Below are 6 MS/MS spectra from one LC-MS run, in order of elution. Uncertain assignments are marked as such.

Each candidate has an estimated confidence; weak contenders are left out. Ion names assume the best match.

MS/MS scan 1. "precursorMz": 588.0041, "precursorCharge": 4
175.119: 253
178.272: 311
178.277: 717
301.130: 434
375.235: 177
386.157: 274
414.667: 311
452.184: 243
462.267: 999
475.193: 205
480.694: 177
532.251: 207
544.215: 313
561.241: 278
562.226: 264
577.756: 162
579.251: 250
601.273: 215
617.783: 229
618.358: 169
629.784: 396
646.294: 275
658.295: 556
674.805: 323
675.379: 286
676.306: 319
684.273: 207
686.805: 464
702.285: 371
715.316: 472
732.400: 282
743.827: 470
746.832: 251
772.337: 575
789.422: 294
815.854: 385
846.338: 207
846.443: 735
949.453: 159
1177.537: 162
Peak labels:
* 175.119 = y1+
* 375.235 = y3+
* 462.267 = y4+
* 618.358 = y6+
* 675.379 = y7+
* 732.400 = y8+
* 789.422 = y9+
* 846.443 = y10+
* 532.251 = y12++
* 1177.537 = y14+
* 617.783 = y15++
* 646.294 = y16++
* 674.805 = y17++
* 301.130 = b2+
* 475.193 = b4+
* 562.226 = b5+
* 544.215 = b5-H2O+
* 702.285 = b16-H3PO4++
Best match: HYSSSRS(+79.97)GGGGGGGGC(+57.02)GGGGGVSSLR as its M+2 isotope
ID confidence: 0.60
Other possibilities: HYSSS(+79.97)RSGGGGGGGGC(+57.02)GGGGGVSSLR as its M+2 isotope (prob. 0.20); HYS(+79.97)SSRSGGGGGGGGC(+57.02)GGGGGVSSLR as its M+2 isotope (prob. 0.05); HYSS(+79.97)SRSGGGGGGGGC(+57.02)GGGGGVSSLR as its M+2 isotope (prob. 0.05)
Same sequence; the site is what is uncertain.
From protein: Keratin, type I cytoskeletal 10 (KRT10, P13645)

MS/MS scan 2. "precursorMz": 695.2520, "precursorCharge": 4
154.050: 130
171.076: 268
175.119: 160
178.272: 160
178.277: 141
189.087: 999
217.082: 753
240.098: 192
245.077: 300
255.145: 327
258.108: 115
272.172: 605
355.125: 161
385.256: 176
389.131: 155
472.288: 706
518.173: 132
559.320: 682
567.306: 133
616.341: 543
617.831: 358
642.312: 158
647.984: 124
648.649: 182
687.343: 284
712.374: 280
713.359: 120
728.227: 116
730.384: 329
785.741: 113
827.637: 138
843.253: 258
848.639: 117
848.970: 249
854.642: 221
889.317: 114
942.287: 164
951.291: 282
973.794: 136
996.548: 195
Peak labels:
* 175.119 = y1+
* 272.172 = y2+
* 385.256 = y3+
* 472.288 = y4+
* 559.320 = y5+
* 616.341 = y6+
* 730.384 = y7+
* 217.082 = b2+
* 389.131 = b4+
* 518.173 = b5+
* 889.317 = b9+
* 255.145 = y2-NH3+
* 712.374 = y7-H2O+
* 713.359 = y7-NH3+
* 189.087 = a2+
* 245.077 = DE internal
Best match: SEGDEGQADEDEQQDDDM(+15.99)NGSSLPR + a calcium ion in place of two protons (+37.947 Da) (site open)
ID confidence: 0.40
Other possibilities: none

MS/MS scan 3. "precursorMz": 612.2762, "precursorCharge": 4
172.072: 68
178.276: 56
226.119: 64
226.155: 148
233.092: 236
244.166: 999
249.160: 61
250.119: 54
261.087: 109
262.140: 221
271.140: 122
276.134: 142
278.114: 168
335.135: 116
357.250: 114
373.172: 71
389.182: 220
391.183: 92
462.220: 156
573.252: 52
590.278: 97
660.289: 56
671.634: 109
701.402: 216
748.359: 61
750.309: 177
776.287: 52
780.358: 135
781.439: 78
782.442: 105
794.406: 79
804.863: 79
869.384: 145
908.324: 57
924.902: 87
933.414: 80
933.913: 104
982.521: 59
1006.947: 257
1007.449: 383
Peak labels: no assignments
Best match: no reliable match

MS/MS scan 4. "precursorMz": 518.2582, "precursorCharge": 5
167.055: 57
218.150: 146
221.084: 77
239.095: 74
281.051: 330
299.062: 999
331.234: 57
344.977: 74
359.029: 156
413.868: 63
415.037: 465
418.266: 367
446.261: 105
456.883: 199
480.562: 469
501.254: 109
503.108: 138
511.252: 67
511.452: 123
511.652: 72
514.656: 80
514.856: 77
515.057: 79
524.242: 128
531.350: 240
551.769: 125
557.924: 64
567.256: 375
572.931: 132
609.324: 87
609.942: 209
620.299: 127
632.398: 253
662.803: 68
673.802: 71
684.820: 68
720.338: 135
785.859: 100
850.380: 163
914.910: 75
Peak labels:
* 218.150 = y2+
* 331.234 = y3+
* 418.266 = y4+
* 531.350 = y5+
* 632.398 = y6+
* 551.769 = b9++
* 620.299 = b10++
* 413.868 = b10+++
* 684.820 = b11++
* 456.883 = b11+++
* 720.338 = b12++
* 480.562 = b12+++
* 785.859 = b13++
* 524.242 = b13+++
* 850.380 = b14++
* 567.256 = b14+++
* 609.942 = b15+++
* 514.656 = parent-H2O^5
* 514.856 = parent-NH3^5
* 515.057 = parent-NH3^5 isotope
Best match: M(+15.99)RDEDRVAIHEAMEQQTISIAK
ID confidence: 0.75
Other possibilities: none

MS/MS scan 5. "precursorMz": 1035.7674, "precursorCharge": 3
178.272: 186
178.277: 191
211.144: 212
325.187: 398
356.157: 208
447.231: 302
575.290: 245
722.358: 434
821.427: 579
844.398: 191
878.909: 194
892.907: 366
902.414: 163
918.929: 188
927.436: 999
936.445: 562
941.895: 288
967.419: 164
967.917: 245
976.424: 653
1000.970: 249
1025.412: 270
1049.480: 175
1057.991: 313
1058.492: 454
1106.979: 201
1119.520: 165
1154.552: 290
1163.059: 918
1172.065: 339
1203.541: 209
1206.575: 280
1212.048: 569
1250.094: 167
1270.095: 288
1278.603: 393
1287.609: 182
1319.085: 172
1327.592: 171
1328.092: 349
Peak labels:
* 447.231 = y4+
* 575.290 = y5+
* 722.358 = y6+
* 821.427 = y7+
* 936.445 = y8+
* 1119.520 = y10-H3PO4+
* 1025.412 = y17-H3PO4++
Best match: AAIGSSPLNFPS(+79.97)S(+79.97)SQRQNS(+79.97)DVFQSQGR
ID confidence: 0.20
Other possibilities: AAIGSSPLNFPS(+79.97)SS(+79.97)QRQNS(+79.97)DVFQSQGR (prob. 0.15); AAIGSSPLNFPSS(+79.97)S(+79.97)QRQNS(+79.97)DVFQSQGR (prob. 0.10); AAIGS(+79.97)S(+79.97)PLNFPSSSQRQNS(+79.97)DVFQSQGR (prob. 0.10)
Same sequence; the site is what is uncertain.

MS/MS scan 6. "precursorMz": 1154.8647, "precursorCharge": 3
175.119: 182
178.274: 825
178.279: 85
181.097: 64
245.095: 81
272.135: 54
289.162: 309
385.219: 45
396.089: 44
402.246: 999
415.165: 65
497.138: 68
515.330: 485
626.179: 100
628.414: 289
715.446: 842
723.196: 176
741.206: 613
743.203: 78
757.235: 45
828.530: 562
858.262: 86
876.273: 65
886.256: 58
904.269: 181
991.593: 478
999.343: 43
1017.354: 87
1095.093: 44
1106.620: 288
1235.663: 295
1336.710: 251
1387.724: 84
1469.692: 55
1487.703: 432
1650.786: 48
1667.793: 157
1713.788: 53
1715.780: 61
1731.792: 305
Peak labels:
* 175.119 = y1+
* 402.246 = y4+
* 515.330 = y5+
* 385.219 = y4-NH3+
* 1235.663 = y23-H3PO4++
* 1731.792 = parent++
Best match: EQLS(+79.97)NY(+79.97)LS(+79.97)ARMKAIAPNLT(+79.97)QLVGELVGAR
ID confidence: 0.45
Other possibilities: VVVVTGANSGIATGSC(+57.02)HHRVLC(+57.02)C(+57.02)C(+57.02)PRT(+79.97)GGSGR (prob. 0.15)
More than one peptide fits the precursor and some of the fragments.

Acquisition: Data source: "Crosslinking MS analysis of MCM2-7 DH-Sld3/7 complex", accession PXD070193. The sample was taken from Saccharomyces cerevisiae. Crosslinking mass spectrometry was used to check the 3D organisation of the phosphorylated MCM2-7 double hexamer bound to Sld3-Sld7, especially the flexible Sld3/7 regions, in support of cryo-EM models. A single BS3-crosslinked preparation was digested and fractionated by size exclusion chromatography, and each fraction was analysed by LC-MS/MS, with some fractions injected twice. Digest: trypsin. Acquired on Orbitrap Fusion Lumos.